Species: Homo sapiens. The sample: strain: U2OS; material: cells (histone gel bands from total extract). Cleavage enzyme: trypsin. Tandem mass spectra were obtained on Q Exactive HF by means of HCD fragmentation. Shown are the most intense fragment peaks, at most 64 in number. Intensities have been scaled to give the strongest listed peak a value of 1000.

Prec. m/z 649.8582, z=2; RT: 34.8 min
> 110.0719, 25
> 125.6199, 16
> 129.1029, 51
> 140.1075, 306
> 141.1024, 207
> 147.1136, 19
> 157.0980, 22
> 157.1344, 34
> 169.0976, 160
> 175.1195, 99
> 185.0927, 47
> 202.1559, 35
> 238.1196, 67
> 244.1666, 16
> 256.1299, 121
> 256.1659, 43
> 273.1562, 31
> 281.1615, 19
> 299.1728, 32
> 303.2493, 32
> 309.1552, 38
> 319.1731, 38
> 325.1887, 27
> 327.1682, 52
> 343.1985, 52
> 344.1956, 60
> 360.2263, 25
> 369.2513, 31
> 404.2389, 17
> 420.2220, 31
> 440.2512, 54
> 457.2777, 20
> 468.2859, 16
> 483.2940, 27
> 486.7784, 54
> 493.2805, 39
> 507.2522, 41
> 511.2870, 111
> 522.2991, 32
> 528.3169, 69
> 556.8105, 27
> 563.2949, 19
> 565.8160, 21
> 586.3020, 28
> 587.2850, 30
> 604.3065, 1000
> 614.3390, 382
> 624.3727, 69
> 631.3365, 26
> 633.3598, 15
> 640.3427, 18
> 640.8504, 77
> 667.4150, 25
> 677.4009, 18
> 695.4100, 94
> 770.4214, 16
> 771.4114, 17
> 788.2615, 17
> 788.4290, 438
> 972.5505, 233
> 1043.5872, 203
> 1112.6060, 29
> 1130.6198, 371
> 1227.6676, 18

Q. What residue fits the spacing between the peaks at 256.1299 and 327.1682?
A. A residue mass of 71.0371, that of alanine (A), matches the observed gap of 71.0383.

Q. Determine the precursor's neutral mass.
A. Take the m/z, subtract 1.00728, multiply what remains by 2, and you get 1297.702 Da.

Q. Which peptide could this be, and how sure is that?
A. APSAK[+56.0262]K[+56.0262]PSTGSR, 0.90

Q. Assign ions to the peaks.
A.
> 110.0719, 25 n/a
> 125.6199, 16 n/a
> 129.1029, 51 n/a
> 140.1075, 306 n/a
> 141.1024, 207 a2
> 147.1136, 19 n/a
> 157.0980, 22 int(PS-CO)
> 157.1344, 34 n/a
> 169.0976, 160 b2
> 175.1195, 99 y1
> 185.0927, 47 int(PS)
> 202.1559, 35 n/a
> 238.1196, 67 b3-H2O
> 244.1666, 16 n/a
> 256.1299, 121 b3
> 256.1659, 43 int(AK[+56.0262])
> 273.1562, 31 n/a
> 281.1615, 19 n/a
> 299.1728, 32 a4
> 303.2493, 32 n/a
> 309.1552, 38 b4-H2O
> 319.1731, 38 y3
> 325.1887, 27 int(SAK[+56.0262]-H2O)
> 327.1682, 52 b4
> 343.1985, 52 int(SAK[+56.0262])
> 344.1956, 60 n/a
> 360.2263, 25 n/a
> 369.2513, 31 int(K[+56.0262]K[+56.0262])
> 404.2389, 17 n/a
> 420.2220, 31 y4
> 440.2512, 54 b8^2
> 457.2777, 20 n/a
> 468.2859, 16 n/a
> 483.2940, 27 a5
> 486.7784, 54 y8^2
> 493.2805, 39 b5-H2O
> 507.2522, 41 y5
> 511.2870, 111 b5
> 522.2991, 32 y9^2
> 528.3169, 69 n/a
> 556.8105, 27 y10-H2O^2
> 563.2949, 19 n/a
> 565.8160, 21 y10^2
> 586.3020, 28 y6-H2O
> 587.2850, 30 y6-NH3
> 604.3065, 1000 y6
> 614.3390, 382 y11^2
> 624.3727, 69 int(PSAK[+56.0262]K[+56.0262])
> 631.3365, 26 n/a
> 633.3598, 15 n/a
> 640.3427, 18 n/a
> 640.8504, 77 prec-H2O^2
> 667.4150, 25 a6
> 677.4009, 18 b6-H2O
> 695.4100, 94 b6
> 770.4214, 16 y7-H2O
> 771.4114, 17 n/a
> 788.2615, 17 n/a
> 788.4290, 438 y7
> 972.5505, 233 y8
> 1043.5872, 203 y9
> 1112.6060, 29 y10-H2O
> 1130.6198, 371 y10
> 1227.6676, 18 y11